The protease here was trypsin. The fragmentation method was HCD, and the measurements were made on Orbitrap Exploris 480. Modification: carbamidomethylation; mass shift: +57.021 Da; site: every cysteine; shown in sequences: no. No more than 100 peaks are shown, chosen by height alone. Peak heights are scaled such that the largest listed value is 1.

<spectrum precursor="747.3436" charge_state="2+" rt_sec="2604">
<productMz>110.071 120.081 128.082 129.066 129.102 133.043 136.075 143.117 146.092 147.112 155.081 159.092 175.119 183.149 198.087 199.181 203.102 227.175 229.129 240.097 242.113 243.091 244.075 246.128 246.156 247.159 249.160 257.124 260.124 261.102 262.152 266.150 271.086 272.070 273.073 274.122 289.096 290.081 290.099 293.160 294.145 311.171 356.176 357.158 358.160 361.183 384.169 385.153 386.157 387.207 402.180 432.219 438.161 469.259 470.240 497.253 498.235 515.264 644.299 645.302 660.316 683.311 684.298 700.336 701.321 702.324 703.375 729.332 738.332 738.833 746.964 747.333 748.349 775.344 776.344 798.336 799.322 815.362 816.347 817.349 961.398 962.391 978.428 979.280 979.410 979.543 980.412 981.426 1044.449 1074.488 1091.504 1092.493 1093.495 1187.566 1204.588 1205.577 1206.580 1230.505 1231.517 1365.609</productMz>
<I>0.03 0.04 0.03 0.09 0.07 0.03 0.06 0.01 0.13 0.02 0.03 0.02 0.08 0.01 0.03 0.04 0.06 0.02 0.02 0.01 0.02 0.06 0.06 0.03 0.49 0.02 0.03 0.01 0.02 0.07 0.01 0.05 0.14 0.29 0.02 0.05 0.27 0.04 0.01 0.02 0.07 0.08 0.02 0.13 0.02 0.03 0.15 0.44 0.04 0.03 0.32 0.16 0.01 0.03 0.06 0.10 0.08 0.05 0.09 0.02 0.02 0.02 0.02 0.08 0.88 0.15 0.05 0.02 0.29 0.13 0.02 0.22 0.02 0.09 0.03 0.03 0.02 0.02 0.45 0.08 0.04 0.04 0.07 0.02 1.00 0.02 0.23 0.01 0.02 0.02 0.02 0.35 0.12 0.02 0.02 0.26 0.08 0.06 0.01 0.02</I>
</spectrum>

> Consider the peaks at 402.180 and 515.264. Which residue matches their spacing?
Observed 113.084, residue mass 113.084, matched to leucine or isoleucine (L/I).

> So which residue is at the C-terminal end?
Residue: arginine (R).

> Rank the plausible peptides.
QCLIYDGPDAN(deam)AR
Confidence in the match: 0.90

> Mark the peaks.
y1 +R 175.12
y2 +A 246.16
y3 +N(deam) 361.18
y4 +A 432.22
y6 +PD 644.30
y7 +G 701.32
y8 +D 816.35
y9 +Y 979.41
y10 +I 1092.49
y11 +L 1205.58
y12 +C 1365.61
y12^2+ 683.31
b2 +QC 289.10
b3 +L 402.18
b4 +I 515.26
y2-NH3 229.13
y7-NH3 684.30
y8-H2O 798.34
y8-NH3 799.32
y9-H2O 961.40
y10-H2O 1074.49
y11-H2O 1187.57
b2-H2O 271.09
b2-NH3 272.07
b3-H2O 384.17
b3-NH3 385.15
b4-H2O 497.25
b4-NH3 498.24
b5-H2O 660.32
b6-H2O 775.34
b9-H2O 1044.45
b11-H2O 1230.51
a2 261.10
precursor-H2O^2+ 738.33
precursor^2+ 747.33
internal-GP 155.08
internal-LI-CO 199.18
internal-LI 227.18
internal-CL-CO 246.13
internal-CL 274.12
internal-CLI 387.21
imm. C(cam) 133.04
imm. Y 136.08
y2 isotope 247.16
b2-NH3 isotope 273.07
b2 isotope 290.10
b3-NH3 isotope 386.16
y6 isotope 645.30
y7 isotope 702.32
precursor-H2O^2+ isotope 738.83
b6-H2O isotope 776.34
y8 isotope 817.35
y9 isotope 980.41
y10 isotope 1093.50
y11 isotope 1206.58
b11-H2O isotope 1231.52

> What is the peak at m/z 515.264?
m/z 515.264 = b4; the first 4 residues (QCLI), charge 1+.

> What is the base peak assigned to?
The peak at m/z 979.410 is y9: the last 9 residues (YDGPDANAR), charge 1+.

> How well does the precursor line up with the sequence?
theoretical_mz=747.3381; error=+7.4 ppm.

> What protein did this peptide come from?
BnaCnng52000D protein (BnaCnng52000D, A0A078JJ04, Brassica napus), residues 76 to 88 (not unique: other genes encoding it, 4).